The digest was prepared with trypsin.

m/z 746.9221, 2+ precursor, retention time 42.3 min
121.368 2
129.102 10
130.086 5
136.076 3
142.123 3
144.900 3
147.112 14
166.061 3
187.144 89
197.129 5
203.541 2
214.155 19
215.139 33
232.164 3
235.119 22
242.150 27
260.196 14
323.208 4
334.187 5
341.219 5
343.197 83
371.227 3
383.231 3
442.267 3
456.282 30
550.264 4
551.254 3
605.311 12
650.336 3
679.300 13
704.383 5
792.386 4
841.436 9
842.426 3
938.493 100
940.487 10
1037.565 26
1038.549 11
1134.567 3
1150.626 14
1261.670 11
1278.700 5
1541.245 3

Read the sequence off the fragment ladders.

The 2+ precursor at m/z 746.9221 corresponds to a neutral mass of 1491.830 Da.

The y series goes from the C-terminus, and its starting value is water plus a proton (19.018):
y1 147.112: +128.094 = K
y2 260.196: +113.084 = L/I
y? 605.311: +345.115 = residues not identified by this step
y? 704.383: +99.072 = V
y? 841.436: +137.053 = H
y? 938.493: +97.057 = P
y? 1037.565: +99.072 = V
y? 1278.700: +241.135 = a gap that could be L/I + Q
From the end of the y ladder to the whole peptide (MH+): 214.14 = a gap that could be L/I + T

b ladder as read from the N-terminus, with a proton (1.007) as the base:
b2 215.139: +214.132 = a gap that could be L/I + T
b3 343.197: +128.058 = Q
b4 456.282: +113.085 = L/I

The steps fix <gap 214.132>QLVPHV<gap 345.115>LK, where a mass stands for residues that they leave open. L = Leu or Ile.

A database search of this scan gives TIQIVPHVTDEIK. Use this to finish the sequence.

TI accounts for the 214.132 gap (calc. 214.132).
TDE accounts for the 345.115 gap (calc. 345.117).
Peptide mass: 1491.830 Da (calculated).

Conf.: firm, 99%
Interpreted peaks: y1-H2O (129.102), y1-NH3 (130.086), y1 (147.112), a2 (187.144), b2-H2O (197.129), IQ-CO internal (214.155), b2 (215.139), PH internal (235.119), IQ internal (242.150), y2 (260.196), VPH internal (334.187), QIV internal (341.219), b3 (343.197), y3-H2O (371.227), b4 (456.282), PHVTD internal (550.264), y5 (605.311), PHVTDE internal (679.300), y6 (704.383), y7 (841.436), y8 (938.493), y9 (1037.565), y10 (1150.626), y11-NH3 (1261.670), y11 (1278.700)